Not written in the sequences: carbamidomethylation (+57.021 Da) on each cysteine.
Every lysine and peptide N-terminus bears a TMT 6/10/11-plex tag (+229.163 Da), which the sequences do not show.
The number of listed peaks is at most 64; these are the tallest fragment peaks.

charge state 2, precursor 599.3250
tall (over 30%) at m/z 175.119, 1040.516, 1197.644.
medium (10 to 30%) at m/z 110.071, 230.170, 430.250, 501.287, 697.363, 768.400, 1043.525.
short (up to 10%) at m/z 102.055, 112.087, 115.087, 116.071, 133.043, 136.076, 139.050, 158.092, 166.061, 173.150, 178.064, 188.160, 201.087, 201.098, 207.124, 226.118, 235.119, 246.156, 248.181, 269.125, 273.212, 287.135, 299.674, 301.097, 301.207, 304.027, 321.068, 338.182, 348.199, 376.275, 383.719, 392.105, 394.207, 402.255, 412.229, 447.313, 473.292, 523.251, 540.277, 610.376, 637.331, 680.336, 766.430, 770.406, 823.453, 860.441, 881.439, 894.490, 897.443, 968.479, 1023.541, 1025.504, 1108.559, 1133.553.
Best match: AEAPPAGAER (confidence 0.99)
Elemental formula: C48[13C]4H85N14[15N]O17
Calculated monoisotopic mass: 1196.6352 Da
Share of listed intensity explained: 60%
Backbone bonds with an ion: 7 of 9
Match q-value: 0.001
Protein: CRACD-like protein (CRACDL, Q6NV74)
Protein's organism: Homo sapiens
Stretches of unproven order: P4-A6
Ions assigned: 102.055 -> imm E; 112.087 -> imm R-NH3; 158.092 -> y1-NH3; 175.119 -> y1; 226.118 -> int PAG; 230.170 -> intact tag; 273.212 -> a1; 287.135 -> y2-NH3; 301.207 -> b1; 394.207 -> int PPAGA; 402.255 -> a2; 430.250 -> b2; 473.292 -> a3; 501.287 -> b3; 523.251 -> int PPAGAE; 680.336 -> y7-NH3; 697.363 -> y7; 766.430 -> b6; 768.400 -> y8; 823.453 -> b7; 894.490 -> b8; 897.443 -> y9; 1197.644 -> prec

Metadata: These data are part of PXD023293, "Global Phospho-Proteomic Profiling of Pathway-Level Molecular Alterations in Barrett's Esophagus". This sample is of Homo sapiens origin. Sample conditions: material: esophageal biopsy; multiplexed: Barrett's esophagus, paired adjacent normal and non-Barrett's control biopsies. The protein sample was treated with trypsin for digestion. Spectra from Q Exactive HF-X. Fragment m/z values are singly charged equivalents where a charge could be assigned, and as recorded otherwise.